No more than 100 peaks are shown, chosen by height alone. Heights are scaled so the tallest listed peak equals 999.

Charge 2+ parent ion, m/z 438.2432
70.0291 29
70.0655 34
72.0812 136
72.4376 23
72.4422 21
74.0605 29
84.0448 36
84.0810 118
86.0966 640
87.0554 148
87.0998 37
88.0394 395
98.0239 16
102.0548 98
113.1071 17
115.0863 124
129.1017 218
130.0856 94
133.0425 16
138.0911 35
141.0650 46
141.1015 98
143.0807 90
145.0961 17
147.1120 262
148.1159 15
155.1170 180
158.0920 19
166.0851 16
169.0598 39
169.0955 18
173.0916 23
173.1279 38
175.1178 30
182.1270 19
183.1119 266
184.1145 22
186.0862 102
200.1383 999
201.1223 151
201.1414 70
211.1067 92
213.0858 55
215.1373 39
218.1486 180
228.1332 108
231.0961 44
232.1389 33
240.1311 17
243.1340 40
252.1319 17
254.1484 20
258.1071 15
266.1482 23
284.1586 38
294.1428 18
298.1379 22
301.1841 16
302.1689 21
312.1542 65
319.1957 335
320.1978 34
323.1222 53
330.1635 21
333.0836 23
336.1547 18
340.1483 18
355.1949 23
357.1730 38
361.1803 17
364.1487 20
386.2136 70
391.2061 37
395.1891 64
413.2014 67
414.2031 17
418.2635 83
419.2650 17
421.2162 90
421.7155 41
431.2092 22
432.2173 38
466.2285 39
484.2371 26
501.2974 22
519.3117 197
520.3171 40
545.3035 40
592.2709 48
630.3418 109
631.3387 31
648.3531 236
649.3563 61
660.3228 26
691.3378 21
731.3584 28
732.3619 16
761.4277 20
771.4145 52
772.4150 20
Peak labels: 147.1120 y1 | 218.1486 y2 | 319.1957 y3 | 418.2635 y4 | 519.3117 y5 | 648.3531 y6 | 228.1332 b2 | 357.1730 b3 | 129.1017 y1-H2O | 130.0856 y1-NH3 | 201.1223 y2-NH3 | 301.1841 y3-H2O | 302.1689 y3-NH3 | 501.2974 y5-H2O | 630.3418 y6-H2O | 211.1067 b2-NH3 | 340.1483 b3-NH3 | 87.0554 a1 | 200.1383 a2 | 145.0961 internal-TA-CO | 173.0916 internal-TA | 213.0858 internal-ET-H2O | 215.1373 internal-LE-CO | 231.0961 internal-ET | 243.1340 internal-LE | 312.1542 internal-ETV-H2O | 330.1635 internal-ETV | 431.2092 internal-ETVT | 72.0812 V immonium | 74.0605 T immonium | 84.0448 E-H2O immonium | 84.0810 K-NH3 immonium | 86.0966 L/I immonium | 102.0548 E immonium | 87.0998 L/I immonium isotope | 148.1159 y1 isotope | 201.1414 a2 isotope | 320.1978 y3 isotope | 419.2650 y4 isotope | 520.3171 y5 isotope | 649.3563 y6 isotope
Ranked matches:
1) NLETVTAK	near certain, 99%
Modifications: none | Molecular formula: C37H66N10O14 | Theoretical neutral mass: 874.4760 Da | Precursor error: -4.7 ppm | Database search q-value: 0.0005 | Protein match: Putative N-carbamoyl-D-amino acid hydrolase (NITMOv2_3595, A0A0K2GHA1) | Species: Nitrospira moscoviensis | Precursor neutral mass: 874.472 Da | Residues the ladder does not order: N1-L2

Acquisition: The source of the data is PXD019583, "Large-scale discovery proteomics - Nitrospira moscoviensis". In terms of species, the sample is from Nitrospira moscoviensis. Conditions of this sample: run type: fraction series; strain: M-1; genome: NZ_CP011801.1; material: cells; medium: NOB mineral salts medium with nitrite; setting: membrane bioreactor, steady state; extract: soluble protein fraction, high pH reversed-phase fractionated; fraction: high pH fraction 1. The sample was digested using trypsin. Data acquired on Q Exactive.